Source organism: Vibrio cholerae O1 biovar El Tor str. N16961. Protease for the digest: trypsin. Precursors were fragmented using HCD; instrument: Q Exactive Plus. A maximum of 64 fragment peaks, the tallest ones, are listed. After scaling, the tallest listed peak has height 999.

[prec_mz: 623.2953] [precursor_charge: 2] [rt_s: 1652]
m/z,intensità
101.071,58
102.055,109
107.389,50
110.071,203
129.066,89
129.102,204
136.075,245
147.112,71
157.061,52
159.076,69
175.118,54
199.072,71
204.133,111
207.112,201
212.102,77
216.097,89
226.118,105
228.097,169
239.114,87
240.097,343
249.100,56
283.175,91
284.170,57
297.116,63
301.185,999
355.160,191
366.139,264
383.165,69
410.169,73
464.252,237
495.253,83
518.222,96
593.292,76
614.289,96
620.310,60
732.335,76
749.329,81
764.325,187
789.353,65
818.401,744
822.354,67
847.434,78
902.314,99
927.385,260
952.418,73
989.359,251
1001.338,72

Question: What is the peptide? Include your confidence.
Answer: QQGNPQEYPGK
How sure: 99%

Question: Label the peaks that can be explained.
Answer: 101.07 is a1, 102.06 is immonium E, 129.10 is y1-H2O, 136.08 is immonium Y, 147.11 is y1, 204.13 is y2, 212.10 is internal NP, 226.12 is internal PQ, 239.11 is b2-H2O, 240.10 is b2-NH3, 283.18 is y3-H2O, 297.12 is b3-NH3, 301.19 is y3, 355.16 is internal PQE, 464.25 is y4, 518.22 is internal PQEY, 593.29 is y5, 614.29 is p-H2O++, 764.33 is b7-H2O, 818.40 is y7, 927.39 is b8-H2O